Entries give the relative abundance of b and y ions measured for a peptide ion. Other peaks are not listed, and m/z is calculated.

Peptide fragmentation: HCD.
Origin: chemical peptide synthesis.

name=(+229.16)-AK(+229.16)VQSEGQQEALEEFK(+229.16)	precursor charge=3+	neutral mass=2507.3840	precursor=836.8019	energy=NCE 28
pico 301.207 intens. 30 b1
pico 329.736 intens. 20 b2++
pico 376.276 intens. 270 y1
pico 379.270 intens. 40 b3++
pico 443.300 intens. 110 b4++
pico 486.816 intens. 100 b5++
pico 523.344 intens. 370 y2
pico 551.337 intens. 250 b6++
pico 579.848 intens. 100 b7++
pico 611.829 intens. 10 y8++
pico 643.877 intens. 410 b8++
pico 652.387 intens. 460 y3
pico 658.465 intens. 30 b2
pico 707.906 intens. 550 b9++
pico 757.534 intens. 30 b3
pico 772.428 intens. 1000 b10++
pico 781.429 intens. 540 y4
pico 807.946 intens. 970 b11++
pico 864.488 intens. 420 b12++
pico 885.592 intens. 50 b4
pico 894.513 intens. 330 y5
pico 929.010 intens. 240 b13++
pico 965.551 intens. 270 y6
pico 972.624 intens. 20 b5
pico 993.531 intens. 170 b14++
pico 1067.065 intens. 30 b15++
pico 1094.593 intens. 140 y7
pico 1101.667 intens. 20 b6
pico 1158.688 intens. 30 b7
pico 1222.652 intens. 40 y8
pico 1286.747 intens. 40 b8
pico 1407.732 intens. 20 y10
$$$$

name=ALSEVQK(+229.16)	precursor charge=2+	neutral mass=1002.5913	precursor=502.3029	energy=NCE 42
pico 185.128 intens. 400 b2
pico 272.160 intens. 110 b3
pico 376.276 intens. 930 y1
pico 504.334 intens. 1000 y2
pico 603.403 intens. 500 y3
pico 732.445 intens. 100 y4
pico 819.477 intens. 220 y5
$$$$

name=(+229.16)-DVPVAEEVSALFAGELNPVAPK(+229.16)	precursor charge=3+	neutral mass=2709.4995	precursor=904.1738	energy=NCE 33
pico 376.276 intens. 70 y1
pico 444.266 intens. 60 b2
pico 473.328 intens. 1000 y2
pico 544.366 intens. 330 y3
pico 640.387 intens. 170 b4
pico 643.434 intens. 50 y4
pico 711.424 intens. 190 b5
pico 740.487 intens. 490 y5
pico 840.466 intens. 280 b6
pico 854.530 intens. 170 y6
pico 969.509 intens. 220 b7
pico 1068.578 intens. 150 b8
pico 1153.678 intens. 60 y9
pico 1155.609 intens. 50 b9
pico 1339.731 intens. 70 b11
$$$$

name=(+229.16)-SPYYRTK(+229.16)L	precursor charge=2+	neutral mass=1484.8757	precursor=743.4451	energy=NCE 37
pico 317.202 intens. 1000 b1
pico 448.745 intens. 50 b5++
pico 455.290 intens. 40 y5++
pico 489.360 intens. 150 y2
pico 577.318 intens. 110 b3
pico 585.348 intens. 340 y7++
pico 590.407 intens. 230 y3
pico 677.898 intens. 180 b7++
pico 740.382 intens. 90 b4
pico 746.509 intens. 40 y4
pico 896.483 intens. 60 b5
pico 909.572 intens. 40 y5
pico 997.530 intens. 30 b6
pico 1072.635 intens. 30 y6
pico 1169.688 intens. 570 y7
$$$$

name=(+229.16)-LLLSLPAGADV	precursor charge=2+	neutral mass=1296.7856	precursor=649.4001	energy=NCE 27
pico 118.086 intens. 30 y1
pico 233.113 intens. 270 y2
pico 304.150 intens. 20 y3
pico 343.254 intens. 20 b1
pico 361.172 intens. 60 y4
pico 432.209 intens. 10 y5
pico 456.338 intens. 30 b2
pico 529.262 intens. 520 y6
pico 569.422 intens. 80 b3
pico 642.346 intens. 20 y7
pico 656.454 intens. 220 b4
pico 769.539 intens. 1000 b5
pico 937.628 intens. 140 b7
pico 994.650 intens. 80 b8
pico 1065.687 intens. 120 b9
pico 1180.714 intens. 50 b10
$$$$